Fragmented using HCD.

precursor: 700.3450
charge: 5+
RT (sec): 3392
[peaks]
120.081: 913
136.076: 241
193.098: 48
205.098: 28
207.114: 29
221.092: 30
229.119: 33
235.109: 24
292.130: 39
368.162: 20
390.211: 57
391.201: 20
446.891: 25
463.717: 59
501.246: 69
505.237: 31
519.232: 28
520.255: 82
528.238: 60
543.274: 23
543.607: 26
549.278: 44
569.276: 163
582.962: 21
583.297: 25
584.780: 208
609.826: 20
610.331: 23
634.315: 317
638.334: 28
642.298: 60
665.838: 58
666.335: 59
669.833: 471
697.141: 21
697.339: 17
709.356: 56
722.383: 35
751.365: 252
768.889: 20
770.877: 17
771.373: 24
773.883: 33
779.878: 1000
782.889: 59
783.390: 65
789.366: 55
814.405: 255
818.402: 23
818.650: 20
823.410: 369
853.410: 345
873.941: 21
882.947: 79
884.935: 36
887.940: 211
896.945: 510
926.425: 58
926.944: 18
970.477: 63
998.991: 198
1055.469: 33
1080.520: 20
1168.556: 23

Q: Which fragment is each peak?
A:
* 120.081 = immonium F
* 136.076 = immonium Y
* 193.098 = internal GY-CO
* 205.098 = internal FG
* 207.114 = internal SF-CO
* 221.092 = internal GY
* 229.119 = b2
* 235.109 = internal SF
* 292.130 = internal GYA
* 368.162 = internal FGY
* 390.211 = y3
* 391.201 = internal GYAV
* 446.891 = y11^3
* 463.717 = y7^2
* 501.246 = y12^3
* 505.237 = y4
* 519.232 = y8-H2O^2
* 528.238 = y8^2
* 549.278 = b15^3
* 569.276 = y14^3
* 584.780 = y9^2
* 609.826 = b10^2
* 610.331 = b5
* 634.315 = y10^2
* 638.334 = b11^2
* 642.298 = y5
* 666.335 = b18^3
* 669.833 = y11^2
* 722.383 = b13^2
* 751.365 = y12^2
* 789.366 = y6
* 814.405 = b15-H2O^2
* 823.410 = b15^2
* 853.410 = y14^2
* 887.940 = b16-H2O^2
* 896.945 = b16^2
* 926.425 = y7
* 926.944 = y15^2
* 970.477 = b17^2
* 998.991 = b18^2
* 1055.469 = y8
* 1080.520 = b19^2
* 1168.556 = y9

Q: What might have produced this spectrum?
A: LDPQRPVHFQGPADSFFGYAVLEHFHDNTR
Confidence: 99%
Competing matches: n/a